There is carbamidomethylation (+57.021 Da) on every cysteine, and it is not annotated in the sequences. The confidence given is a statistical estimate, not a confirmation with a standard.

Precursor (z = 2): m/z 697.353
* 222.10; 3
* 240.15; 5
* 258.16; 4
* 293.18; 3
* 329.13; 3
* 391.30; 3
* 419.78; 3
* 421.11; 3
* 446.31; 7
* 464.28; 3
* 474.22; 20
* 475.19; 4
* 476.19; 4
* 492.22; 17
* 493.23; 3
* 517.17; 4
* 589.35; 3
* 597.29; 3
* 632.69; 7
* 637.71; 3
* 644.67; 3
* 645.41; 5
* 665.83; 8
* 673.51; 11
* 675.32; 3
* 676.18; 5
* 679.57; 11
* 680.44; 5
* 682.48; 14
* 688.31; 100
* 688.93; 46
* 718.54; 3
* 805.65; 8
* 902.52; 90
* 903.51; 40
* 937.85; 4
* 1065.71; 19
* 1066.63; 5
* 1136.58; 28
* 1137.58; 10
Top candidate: EKAYPSELSGGQK
Match confidence: 99%
Modifications: none; Elemental formula: C60H96N16O22; Monoisotopic mass: 1392.6885 Da; Explained intensity: 67%; Bond coverage: 4 of 12; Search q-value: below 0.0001; Species: Staphylococcus aureus; Observed mass: 1392.691 Da
Interpreted peaks: {"688.31": "precursor-H2O++", "902.52": "y9+", "903.51": "y9+ isotope", "1136.58": "y11+", "474.22": "b4-H2O+", "1065.71": "y10+", "492.22": "b4+", "1137.58": "y11+ isotope", "1066.63": "y10+ isotope", "240.15": "b2-H2O+", "676.18": "b6+", "464.28": "a4+", "329.13": "b3+", "493.23": "b4+ isotope", "718.54": "y7+"}

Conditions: The specimen is from Staphylococcus aureus subsp. aureus str. Newman. The sample: strain: Newman; material: cells; medium: chemically defined medium without methionine; treatment: methionine addition after methionine deprivation; dose: 10 mM methionine; time: 60 min after methionine addition; method: Orbitrap Elite, label-free. Enzyme used for proteolysis: trypsin. Fragmentation technique: CID. The fragment scans are low resolution (about ±0.5 m/z).